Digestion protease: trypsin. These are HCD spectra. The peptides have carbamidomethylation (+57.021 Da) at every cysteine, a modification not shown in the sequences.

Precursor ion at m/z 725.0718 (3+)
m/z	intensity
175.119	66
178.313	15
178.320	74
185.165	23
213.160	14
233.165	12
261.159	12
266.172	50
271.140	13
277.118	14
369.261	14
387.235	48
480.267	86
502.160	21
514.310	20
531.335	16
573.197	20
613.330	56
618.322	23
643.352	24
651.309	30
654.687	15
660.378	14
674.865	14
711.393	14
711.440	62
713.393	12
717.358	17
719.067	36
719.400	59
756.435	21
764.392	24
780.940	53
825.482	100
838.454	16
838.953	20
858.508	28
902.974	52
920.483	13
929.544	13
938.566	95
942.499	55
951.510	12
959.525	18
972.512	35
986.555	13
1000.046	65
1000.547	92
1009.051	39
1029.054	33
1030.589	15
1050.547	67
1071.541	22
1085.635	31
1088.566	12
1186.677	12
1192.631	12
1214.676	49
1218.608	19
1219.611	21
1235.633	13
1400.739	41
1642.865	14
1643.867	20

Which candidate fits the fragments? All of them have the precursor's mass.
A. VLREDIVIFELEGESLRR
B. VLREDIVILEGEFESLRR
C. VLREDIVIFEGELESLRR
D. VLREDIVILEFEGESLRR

Candidate C, VLREDIVIFEGELESLRR. Ion matches (b and y): 22 for A, 17 for B, 24 for C and 17 for D.

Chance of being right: 99%
Labelled peaks: 825.482 b7, 938.566 b8, 1000.547 b17++ isotope, 480.267 y8++, 175.119 y1, 1000.046 b17++, 719.400 parent-NH3+++, 613.330 b5, 942.499 y8-NH3, 780.940 y13++, 902.974 y15++, 266.172 y4++, 1214.676 b10, 387.235 y6++, 1400.739 b12, 719.067 parent-H2O+++, 972.512 y16-NH3++, 1029.054 y17-NH3++, 1085.635 b9, 643.352 y5-NH3, 618.322 y10++, 185.165 a2, 1071.541 y9-NH3, 756.435 y6-NH3, 1219.611 y10-NH3 isotope, 838.953 y14++ isotope, 514.310 y4-NH3, 1643.867 b14 isotope, 1218.608 y10-NH3, 959.525 y8, 531.335 y4, 838.454 y14++, 213.160 b2, 674.865 y11++, 1642.865 b14, 277.118 internal FE, 660.378 y5, 369.261 b3, 1235.633 y10, 1088.566 y9, 261.159 internal IF, 1186.677 a10, 233.165 internal IF-CO